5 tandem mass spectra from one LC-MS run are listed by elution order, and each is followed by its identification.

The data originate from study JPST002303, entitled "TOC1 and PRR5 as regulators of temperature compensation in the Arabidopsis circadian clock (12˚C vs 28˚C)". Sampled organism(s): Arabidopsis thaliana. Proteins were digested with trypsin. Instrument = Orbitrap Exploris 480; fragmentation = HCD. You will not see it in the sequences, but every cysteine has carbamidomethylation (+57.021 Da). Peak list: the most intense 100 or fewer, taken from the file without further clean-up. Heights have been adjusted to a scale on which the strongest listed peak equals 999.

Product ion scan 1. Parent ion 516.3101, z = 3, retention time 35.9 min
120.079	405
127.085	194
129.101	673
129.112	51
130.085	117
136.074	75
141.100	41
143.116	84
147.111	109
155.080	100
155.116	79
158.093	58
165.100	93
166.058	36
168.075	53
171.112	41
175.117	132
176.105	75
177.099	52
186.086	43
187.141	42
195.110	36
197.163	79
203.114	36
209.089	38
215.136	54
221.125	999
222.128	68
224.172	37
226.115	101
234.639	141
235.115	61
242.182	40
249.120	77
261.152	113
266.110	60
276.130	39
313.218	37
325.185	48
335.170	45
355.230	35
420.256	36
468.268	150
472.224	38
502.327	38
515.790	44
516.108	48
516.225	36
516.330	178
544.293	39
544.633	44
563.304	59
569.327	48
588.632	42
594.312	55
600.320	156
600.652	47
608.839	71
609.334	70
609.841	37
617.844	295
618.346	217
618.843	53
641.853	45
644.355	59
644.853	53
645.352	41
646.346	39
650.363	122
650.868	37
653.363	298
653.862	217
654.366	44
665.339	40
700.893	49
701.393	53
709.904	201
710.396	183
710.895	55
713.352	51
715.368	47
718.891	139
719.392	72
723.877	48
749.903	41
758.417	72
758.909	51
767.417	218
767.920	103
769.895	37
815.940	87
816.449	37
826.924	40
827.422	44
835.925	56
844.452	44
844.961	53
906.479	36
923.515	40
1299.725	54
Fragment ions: 175.117 [y1 +R]; 468.268 [y3 +HR]; 234.639 [y3^2]; 923.515 [y8]; 569.327 [y10^2 +TI]; 617.844 [y11^2 +P]; 653.363 [y12^2 +A]; 709.904 [y13^2 +L]; 242.182 [b2 +KL]; 313.218 [b3 +A]; 158.093 [y1-NH3]; 665.339 [y5-NH3]; 906.479 [y8-NH3]; 608.839 [y11-H2O^2]; 644.355 [y12-H2O^2]; 700.893 [y13-H2O^2]; 701.393 [y13-NH3^2]; 224.172 [b2-H2O]; 129.112 [Imm-R]; 618.346 [y11^2 13C]; 618.843 [y11^2 13C2]; 644.853 [y12-H2O^2 13C]; 645.352 [y12-H2O^2 13C2]; 653.862 [y12^2 13C]; 654.366 [y12^2 13C2]
ID: KLAPTIGIAVDHRR, probability 0.99

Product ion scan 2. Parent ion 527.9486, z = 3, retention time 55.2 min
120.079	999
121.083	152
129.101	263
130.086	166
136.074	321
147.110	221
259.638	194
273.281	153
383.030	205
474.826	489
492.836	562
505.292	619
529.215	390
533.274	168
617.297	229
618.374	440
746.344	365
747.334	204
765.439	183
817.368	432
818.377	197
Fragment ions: 147.110 [y1 +K]; 505.292 [y5]; 618.374 [y6 +L]; 765.439 [y7 +F]; 617.297 [b5]; 746.344 [b6 +E]; 817.368 [b7 +A]; 129.101 [y1-H2O]; 130.086 [y1-NH3]; 120.079 [Imm-F]; 121.083 [Imm-F 13C]; 818.377 [b7 13C]
ID: M(ox)REIAEAFLGTTVK, probability 0.90

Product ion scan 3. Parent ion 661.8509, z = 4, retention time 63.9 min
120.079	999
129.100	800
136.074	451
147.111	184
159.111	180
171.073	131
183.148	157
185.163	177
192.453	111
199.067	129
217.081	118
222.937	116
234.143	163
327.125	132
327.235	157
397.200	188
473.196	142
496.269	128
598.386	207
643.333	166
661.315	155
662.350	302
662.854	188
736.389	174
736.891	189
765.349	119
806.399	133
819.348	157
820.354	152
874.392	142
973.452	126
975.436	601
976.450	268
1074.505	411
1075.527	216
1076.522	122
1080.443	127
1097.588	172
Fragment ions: 147.111 [y1 +K]; 819.348 [y6]; 975.436 [y8 +GV]; 1074.505 [y9 +V]; 806.399 [y22^3]; 327.235 [b3 +KVV]; 598.386 [b6 +ISA]; 736.389 [b14^2]; 129.100 [y1-H2O]; 120.079 [Imm-F]; 136.074 [Imm-Y]; 736.891 [b14^2 13C]; 820.354 [y6 13C]
ID: KVVISAPSKDAPMFVVGVNEHEYK, probability 0.90

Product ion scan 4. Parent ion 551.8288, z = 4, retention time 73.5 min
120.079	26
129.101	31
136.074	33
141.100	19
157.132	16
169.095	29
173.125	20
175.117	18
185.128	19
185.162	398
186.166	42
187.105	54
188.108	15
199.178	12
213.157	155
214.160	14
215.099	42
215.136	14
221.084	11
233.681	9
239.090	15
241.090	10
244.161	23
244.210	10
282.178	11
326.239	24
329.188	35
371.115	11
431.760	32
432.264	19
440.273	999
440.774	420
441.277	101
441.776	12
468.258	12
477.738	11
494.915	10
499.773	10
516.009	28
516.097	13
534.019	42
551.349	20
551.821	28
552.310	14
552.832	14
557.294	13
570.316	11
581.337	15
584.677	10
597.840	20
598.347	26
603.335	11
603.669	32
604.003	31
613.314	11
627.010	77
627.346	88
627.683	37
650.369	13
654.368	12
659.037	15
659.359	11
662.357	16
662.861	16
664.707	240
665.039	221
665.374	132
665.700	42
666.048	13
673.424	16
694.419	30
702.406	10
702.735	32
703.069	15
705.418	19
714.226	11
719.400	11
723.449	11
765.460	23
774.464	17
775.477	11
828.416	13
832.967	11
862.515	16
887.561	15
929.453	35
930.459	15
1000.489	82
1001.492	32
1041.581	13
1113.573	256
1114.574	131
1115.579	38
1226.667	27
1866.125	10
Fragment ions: 175.117 [y1 +R]; 329.188 [y3 +PG]; 440.273 [y8^2]; 597.840 [y11^2 +SLD]; 662.357 [y12^2 +E]; 603.335 [y16^3]; 627.010 [y17^3 +A]; 664.707 [y18^3 +L]; 702.406 [y19^3 +I]; 213.157 [b2 +VI]; 326.239 [b3 +L]; 468.258 [y4-NH3]; 581.337 [y5-NH3]; 694.419 [y6-NH3]; 765.460 [y7-NH3]; 862.515 [y8-NH3]; 431.760 [y8-NH3^2]; 185.162 [a2]; 551.821 [precursor^4]; 141.100 [PA-CO internal]; 157.132 [LA-CO internal]; 169.095 [PA internal]; 185.128 [LA internal]; 282.178 [PAL internal]; 186.166 [a2 13C]; 214.160 [b2 13C]; 432.264 [y8-NH3^2 13C]; 440.774 [y8^2 13C]; 441.277 [y8^2 13C2]; 441.776 [y8^2 13C3]; 598.347 [y11^2 13C]; 627.346 [y17^3 13C]; 627.683 [y17^3 13C2]; 662.861 [y12^2 13C]; 665.039 [y18^3 13C]; 665.374 [y18^3 13C2]
ID: VILATNRIESLDPALLRPGR, probability 0.90

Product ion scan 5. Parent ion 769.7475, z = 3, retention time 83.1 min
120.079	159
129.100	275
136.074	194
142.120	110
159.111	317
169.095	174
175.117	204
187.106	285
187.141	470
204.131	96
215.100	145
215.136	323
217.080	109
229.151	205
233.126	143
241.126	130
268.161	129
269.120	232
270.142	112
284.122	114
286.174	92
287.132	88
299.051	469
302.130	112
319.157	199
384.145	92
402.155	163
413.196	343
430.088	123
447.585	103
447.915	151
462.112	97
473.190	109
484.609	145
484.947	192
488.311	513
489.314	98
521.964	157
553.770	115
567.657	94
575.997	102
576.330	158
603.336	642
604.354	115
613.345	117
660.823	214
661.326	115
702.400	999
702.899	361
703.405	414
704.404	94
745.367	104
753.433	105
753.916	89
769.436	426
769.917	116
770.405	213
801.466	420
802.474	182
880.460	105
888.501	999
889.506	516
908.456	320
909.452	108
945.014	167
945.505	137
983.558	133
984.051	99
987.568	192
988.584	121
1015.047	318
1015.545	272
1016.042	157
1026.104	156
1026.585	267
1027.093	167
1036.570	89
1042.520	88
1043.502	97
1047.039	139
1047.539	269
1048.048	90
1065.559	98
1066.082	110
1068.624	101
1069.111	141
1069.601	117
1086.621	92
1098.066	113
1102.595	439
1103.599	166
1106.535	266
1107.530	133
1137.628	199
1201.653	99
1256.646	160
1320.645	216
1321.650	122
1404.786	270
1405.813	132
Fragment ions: 175.117 [y1 +R]; 488.311 [y4 +LTV]; 603.336 [y5 +D]; 702.400 [y6 +V]; 801.466 [y7 +V]; 888.501 [y8 +S]; 987.568 [y9 +V]; 1102.595 [y10 +D]; 1201.653 [y11 +V]; 945.014 [y17^2]; 1047.039 [y19^2 +GM(ox)]; 215.136 [b2 +LT]; 908.456 [b8]; 1106.535 [b10 +PT]; 553.770 [b10^2]; 1320.645 [b12 +VD]; 660.823 [b12^2]; 1015.047 [y19-CH4SO^2]; 1256.646 [b12-CH4SO]; 745.367 [b14-NH3^2]; 187.141 [a2]; 880.460 [a8]; 268.161 [VSV-H2O internal]; 284.122 [DVS-H2O internal]; 286.174 [VSV internal]; 302.130 [DVS internal]; 413.196 [PTVD internal]; 120.079 [Imm-F]; 489.314 [y4 13C]; 661.326 [b12^2 13C]; 703.405 [y6 13C]; 704.404 [y6 13C2]; 802.474 [y7 13C]; 889.506 [y8 13C]; 909.452 [b8 13C]; 1015.545 [y19-CH4SO^2 13C]; 1016.042 [y19-CH4SO^2 13C2]; 1047.539 [y19^2 13C]; 1048.048 [y19^2 13C2]; 1103.599 [y10 13C]; 1107.530 [b10 13C]; 1321.650 [b12 13C]
ID: LTGM(ox)SFRVPTVDVSVVDLTVR, probability 0.90